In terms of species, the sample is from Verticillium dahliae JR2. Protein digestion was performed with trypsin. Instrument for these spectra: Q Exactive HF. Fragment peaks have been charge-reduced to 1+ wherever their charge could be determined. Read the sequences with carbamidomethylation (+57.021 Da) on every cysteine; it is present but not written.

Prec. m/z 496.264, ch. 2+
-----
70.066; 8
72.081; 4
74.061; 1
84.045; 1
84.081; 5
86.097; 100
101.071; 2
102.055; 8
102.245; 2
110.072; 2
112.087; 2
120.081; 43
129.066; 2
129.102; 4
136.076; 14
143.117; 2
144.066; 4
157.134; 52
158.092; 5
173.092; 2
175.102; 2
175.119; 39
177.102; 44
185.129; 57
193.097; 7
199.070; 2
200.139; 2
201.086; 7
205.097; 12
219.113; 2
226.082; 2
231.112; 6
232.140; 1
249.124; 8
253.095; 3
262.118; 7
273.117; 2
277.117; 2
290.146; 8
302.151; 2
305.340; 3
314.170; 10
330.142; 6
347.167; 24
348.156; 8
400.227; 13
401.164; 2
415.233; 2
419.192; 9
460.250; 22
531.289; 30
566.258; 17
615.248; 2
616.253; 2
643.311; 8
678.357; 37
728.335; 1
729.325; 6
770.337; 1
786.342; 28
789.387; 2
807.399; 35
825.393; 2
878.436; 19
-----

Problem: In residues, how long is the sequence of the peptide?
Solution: 9 residues in total.

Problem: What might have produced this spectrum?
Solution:
1. LAEFAIGDR: 99%

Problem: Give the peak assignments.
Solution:
175.119 → y1
290.146 → y2
347.167 → y3
460.250 → y4
531.289 → y5
678.357 → y6
807.399 → y7
878.436 → y8
185.129 → b2
314.170 → b3
158.092 → y1-NH3
273.117 → y2-NH3
330.142 → y3-NH3
789.387 → y7-H2O
157.134 → a2
173.092 → int. AE-CO
201.086 → int. AE
219.113 → int. FA
249.124 → int. EF-CO
277.117 → int. EF
348.156 → int. AEF
419.192 → int. AEFA
84.045 → E-H2O immonium
86.097 → L/I immonium
102.055 → E immonium
112.087 → R-NH3 immonium
120.081 → F immonium

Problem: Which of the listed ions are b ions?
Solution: b2 and b3.